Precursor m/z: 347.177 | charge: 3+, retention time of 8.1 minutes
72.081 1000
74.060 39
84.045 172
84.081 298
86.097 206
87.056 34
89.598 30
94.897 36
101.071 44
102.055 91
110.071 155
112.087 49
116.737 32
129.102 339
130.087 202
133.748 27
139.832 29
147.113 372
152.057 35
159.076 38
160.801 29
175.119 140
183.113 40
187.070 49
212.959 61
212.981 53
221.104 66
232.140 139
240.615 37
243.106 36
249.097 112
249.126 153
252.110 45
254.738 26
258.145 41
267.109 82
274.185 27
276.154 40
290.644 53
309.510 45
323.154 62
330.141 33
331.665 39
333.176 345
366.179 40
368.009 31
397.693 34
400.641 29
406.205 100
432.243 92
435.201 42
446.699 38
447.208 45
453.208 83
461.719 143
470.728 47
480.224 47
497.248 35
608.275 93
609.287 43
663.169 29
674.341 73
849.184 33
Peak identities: 147.113 y1 | 74.060 y1(2+) | 276.154 y2 | 333.176 y3 | 432.243 y4 | 674.341 y6 | 406.205 y7(2+) | 470.728 y8(2+) | 366.179 b3 | 480.224 b4 | 240.615 b4(2+) | 608.275 b5 | 447.208 b8(2+) | 129.102 y1-H2O | 130.087 y1-NH3 | 258.145 y2-H2O | 397.693 y7-NH3(2+) | 461.719 y8-H2O(2+) | 159.076 internal GE-CO | 187.070 internal GE | 249.097 internal EH-H2O | 252.110 internal HN | 267.109 internal EH | 72.081 imm V | 84.045 imm E-H2O | 84.081 imm K-NH3 | 87.056 imm N | 101.071 imm Q | 102.055 imm E | 110.071 imm H
Rank 1: VEHNQVGEK, 0.99
Modified residues: none | Theoretical neutral mass: 1038.5094 Da | Intensity explained: 70% | From protein: Thymopoietin (TMPO, A0A3Q1MKK7) | Taxon: Bos taurus | Residues the ladder does not order: none

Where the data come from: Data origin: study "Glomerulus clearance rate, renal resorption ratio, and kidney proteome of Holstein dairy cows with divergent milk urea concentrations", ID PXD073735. organism=Bos taurus. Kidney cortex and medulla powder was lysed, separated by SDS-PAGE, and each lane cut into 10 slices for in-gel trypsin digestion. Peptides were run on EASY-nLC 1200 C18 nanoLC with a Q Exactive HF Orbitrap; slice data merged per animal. Recorded for this sample: strain: German Holstein; material: kidney cortex and medulla; medium: total mixed ration, 15% crude protein. The proteins were cleaved with trypsin. The instrument was Q Exactive HF.